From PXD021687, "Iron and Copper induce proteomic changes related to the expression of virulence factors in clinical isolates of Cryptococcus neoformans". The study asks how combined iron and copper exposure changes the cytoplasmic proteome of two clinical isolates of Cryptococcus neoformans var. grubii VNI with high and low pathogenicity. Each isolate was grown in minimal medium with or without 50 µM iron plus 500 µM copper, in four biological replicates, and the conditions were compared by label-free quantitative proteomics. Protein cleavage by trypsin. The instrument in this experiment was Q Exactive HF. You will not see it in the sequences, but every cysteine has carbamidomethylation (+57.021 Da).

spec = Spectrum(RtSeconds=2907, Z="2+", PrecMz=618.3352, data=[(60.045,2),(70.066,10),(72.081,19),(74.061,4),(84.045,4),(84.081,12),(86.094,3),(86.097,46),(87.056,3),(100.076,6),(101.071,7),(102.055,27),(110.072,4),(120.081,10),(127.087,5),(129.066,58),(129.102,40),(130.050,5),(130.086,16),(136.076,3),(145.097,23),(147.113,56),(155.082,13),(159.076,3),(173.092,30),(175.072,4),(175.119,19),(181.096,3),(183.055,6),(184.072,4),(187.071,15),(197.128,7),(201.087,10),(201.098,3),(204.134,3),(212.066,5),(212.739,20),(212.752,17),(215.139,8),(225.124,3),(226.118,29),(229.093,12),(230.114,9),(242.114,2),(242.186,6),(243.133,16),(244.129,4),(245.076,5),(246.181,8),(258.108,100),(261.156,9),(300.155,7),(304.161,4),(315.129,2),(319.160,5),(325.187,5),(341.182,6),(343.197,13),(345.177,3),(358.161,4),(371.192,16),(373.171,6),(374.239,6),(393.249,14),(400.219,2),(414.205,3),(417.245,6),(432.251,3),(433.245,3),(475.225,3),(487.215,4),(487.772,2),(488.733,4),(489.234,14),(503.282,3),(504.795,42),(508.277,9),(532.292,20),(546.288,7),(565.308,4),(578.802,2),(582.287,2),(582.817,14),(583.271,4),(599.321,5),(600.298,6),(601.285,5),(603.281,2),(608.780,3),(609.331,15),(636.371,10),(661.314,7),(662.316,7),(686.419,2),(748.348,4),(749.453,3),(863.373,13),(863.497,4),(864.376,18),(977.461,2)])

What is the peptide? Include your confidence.
ATAENIKDFVK
Confidence: 0.99

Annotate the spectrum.
ion	m/z
immonium V	72.081
immonium T	74.061
immonium E-H2O	84.045
immonium K-NH3	84.081
immonium L/I	86.097
immonium N	87.056
immonium E	102.055
immonium F	120.081
y1-H2O	129.102
y1-NH3	130.086
a2	145.097
y1	147.113
b2-H2O	155.082
b2	173.092
b3-H2O	226.118
b3	244.129
y2	246.181
int(AEN)	315.129
a4	345.177
b4	373.171
y3	393.249
y7++	432.251
b5	487.215
y8-H2O++	487.772
y4	508.277
y9++	532.292
b6-H2O	582.287
y10++	582.817
b6-NH3	583.271
b6	600.298
precursor-H2O++	609.331
y5	636.371
y6	749.453
y7	863.497

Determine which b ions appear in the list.
b2, b3, b4, b5 and b6.

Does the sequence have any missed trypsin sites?
The count is 1, after K7.

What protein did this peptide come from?
Protein disulfide-isomerase (CNAG_06240, J9VW50), residues 329 to 339.